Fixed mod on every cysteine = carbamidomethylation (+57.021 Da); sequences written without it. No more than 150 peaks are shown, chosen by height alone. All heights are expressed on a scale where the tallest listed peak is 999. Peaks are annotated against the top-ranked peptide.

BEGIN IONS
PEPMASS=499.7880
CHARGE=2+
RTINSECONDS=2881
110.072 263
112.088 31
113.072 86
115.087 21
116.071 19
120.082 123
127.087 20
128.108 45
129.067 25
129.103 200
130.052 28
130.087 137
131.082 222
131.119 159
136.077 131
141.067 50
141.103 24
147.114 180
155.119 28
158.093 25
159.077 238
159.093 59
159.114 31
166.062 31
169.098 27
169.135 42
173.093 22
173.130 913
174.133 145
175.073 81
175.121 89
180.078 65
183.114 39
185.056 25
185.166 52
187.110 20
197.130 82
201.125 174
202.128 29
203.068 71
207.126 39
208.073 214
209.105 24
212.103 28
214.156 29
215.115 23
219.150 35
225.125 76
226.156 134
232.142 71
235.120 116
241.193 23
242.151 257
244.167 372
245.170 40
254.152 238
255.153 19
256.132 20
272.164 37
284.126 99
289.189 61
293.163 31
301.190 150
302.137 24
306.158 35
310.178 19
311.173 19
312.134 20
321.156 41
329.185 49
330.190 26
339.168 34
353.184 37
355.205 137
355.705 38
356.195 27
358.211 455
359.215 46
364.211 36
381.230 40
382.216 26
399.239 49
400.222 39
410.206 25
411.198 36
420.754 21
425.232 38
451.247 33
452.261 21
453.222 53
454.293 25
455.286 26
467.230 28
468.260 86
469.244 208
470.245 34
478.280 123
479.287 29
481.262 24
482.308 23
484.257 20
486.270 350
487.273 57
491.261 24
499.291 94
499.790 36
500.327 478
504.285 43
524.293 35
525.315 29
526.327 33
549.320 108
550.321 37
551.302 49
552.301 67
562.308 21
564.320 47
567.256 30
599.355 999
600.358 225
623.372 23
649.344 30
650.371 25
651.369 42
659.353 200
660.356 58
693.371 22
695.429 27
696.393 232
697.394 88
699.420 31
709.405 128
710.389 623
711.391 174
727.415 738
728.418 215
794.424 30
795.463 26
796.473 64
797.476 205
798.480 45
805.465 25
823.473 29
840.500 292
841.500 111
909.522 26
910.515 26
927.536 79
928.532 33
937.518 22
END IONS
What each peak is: 147.114 (y1 +K), 244.167 (y2 +P), 301.190 (y3 +G), 358.211 (y4 +G), 486.270 (y5 +Q), 599.355 (y6 +L), 727.415 (y7 +Q), 364.211 (y7^2), 840.500 (y8 +L), 420.754 (y8^2), 927.536 (y9 +S), 159.077 (b2 +AS), 272.164 (b3 +L), 400.222 (b4 +Q), 129.103 (y1-H2O), 130.087 (y1-NH3), 226.156 (y2-H2O), 469.244 (y5-NH3), 710.389 (y7-NH3), 823.473 (y8-NH3), 909.522 (y9-H2O), 141.067 (b2-H2O), 254.152 (b3-H2O), 131.082 (a2), 499.790 (parent^2), 173.130 (int SL-CO), 183.114 (int SL-H2O), 201.125 (int SL), 212.103 (int GGP), 214.156 (int LQ-CO), 242.151 (int LQ), 311.173 (int SLQ-H2O), 329.185 (int SLQ), 356.195 (int LQGG), 174.133 (int SL-CO+i), 202.128 (int SL+i), 245.170 (y2+i), 255.153 (b3-H2O+i), 359.215 (y4+i), 470.245 (y5-NH3+i), 487.273 (y5+i), 600.358 (y6+i), 711.391 (y7-NH3+i), 728.418 (y7+i), 841.500 (y8+i), 928.532 (y9+i)
Top candidate: ASLQLQGGPK (0.99)
Error: +5.8 ppm
Bonds covered: 9 of 9
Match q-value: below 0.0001
Protein: Cytoplasmic dynein 1 intermediate chain (101741734, A0A8R2LX95)
Protein positions: 96-105
Taxon: Bombyx mori
Precursor neutral mass: 997.561 Da
Further peaks fit a co-eluting peptide: DSVFAPHPK/2 at m/z 499.26, with 203.068 (b2), 302.137 (b3), 381.230 (y3), 478.280 (y4), 549.320 (y5)

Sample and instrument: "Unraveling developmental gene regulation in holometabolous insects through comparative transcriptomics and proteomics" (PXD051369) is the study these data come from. The analysed material came from Bombyx mori. Sample conditions: material: whole animal; time: egg, freshly laid (white); stage: egg. Proteolysis was carried out with trypsin. Mass spectrometer: Orbitrap Exploris 480. Fragmentation method: HCD.